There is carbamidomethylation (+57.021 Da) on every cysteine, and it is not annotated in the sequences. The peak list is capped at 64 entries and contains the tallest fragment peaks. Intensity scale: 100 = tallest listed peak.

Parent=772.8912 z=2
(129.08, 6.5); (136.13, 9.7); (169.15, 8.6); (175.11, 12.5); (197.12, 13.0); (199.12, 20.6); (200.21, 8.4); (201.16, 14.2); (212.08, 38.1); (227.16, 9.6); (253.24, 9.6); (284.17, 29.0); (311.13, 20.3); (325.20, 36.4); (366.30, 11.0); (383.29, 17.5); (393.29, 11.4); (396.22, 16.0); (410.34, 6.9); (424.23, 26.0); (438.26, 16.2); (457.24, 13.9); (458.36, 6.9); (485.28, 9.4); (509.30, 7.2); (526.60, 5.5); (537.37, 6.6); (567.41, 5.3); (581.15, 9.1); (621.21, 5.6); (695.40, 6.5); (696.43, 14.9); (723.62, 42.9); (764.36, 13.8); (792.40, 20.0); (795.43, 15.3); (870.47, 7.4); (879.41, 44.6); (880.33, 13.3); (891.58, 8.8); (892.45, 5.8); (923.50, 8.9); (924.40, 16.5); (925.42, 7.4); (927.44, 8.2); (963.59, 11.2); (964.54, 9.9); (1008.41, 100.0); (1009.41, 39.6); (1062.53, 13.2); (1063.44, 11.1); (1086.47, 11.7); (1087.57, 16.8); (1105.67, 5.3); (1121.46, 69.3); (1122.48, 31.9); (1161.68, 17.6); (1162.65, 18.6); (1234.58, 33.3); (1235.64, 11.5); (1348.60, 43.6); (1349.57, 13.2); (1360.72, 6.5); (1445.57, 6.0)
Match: VPNLIESSGYYFR
Posterior probability: 99%
Modified residues: none
Formula: C72H105N17O21
Calculated monoisotopic mass: 1543.7671 Da
Explained intensity: 54%
Cleavages seen: 9 of 12
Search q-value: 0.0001
From protein: Titin isoform X1 (ttn.2, A0AC58GHF7)
Taxon: Danio rerio
Order not fixed by the main ion series: S8-Y10, Y11-F12
Marked peaks: Y immonium 136.13 | a2 169.15 | y1 175.11 | b2 197.12 | b3 311.13 | a4 396.22 | b4 424.23 | y3 485.28 | a5 509.30 | b5 537.37 | y12++ 723.62 | y6 792.40 | y7 879.41 | y7 isotope 880.33 | y8 1008.41 | y8 isotope 1009.41 | y9 1121.46 | y9 isotope 1122.48 | y10 1234.58 | y10 isotope 1235.64 | y11 1348.60 | y11 isotope 1349.57 | y12 1445.57

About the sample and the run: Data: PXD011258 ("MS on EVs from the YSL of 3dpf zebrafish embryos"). In terms of species, the sample is from Danio rerio. Recorded for this sample: material: extracellular vesicles. Protease: trypsin. For these measurements the instrument was LTQ Orbitrap and fragmentation was done by HCD. Fragments were measured at unit resolution, so match them within 0.5 m/z.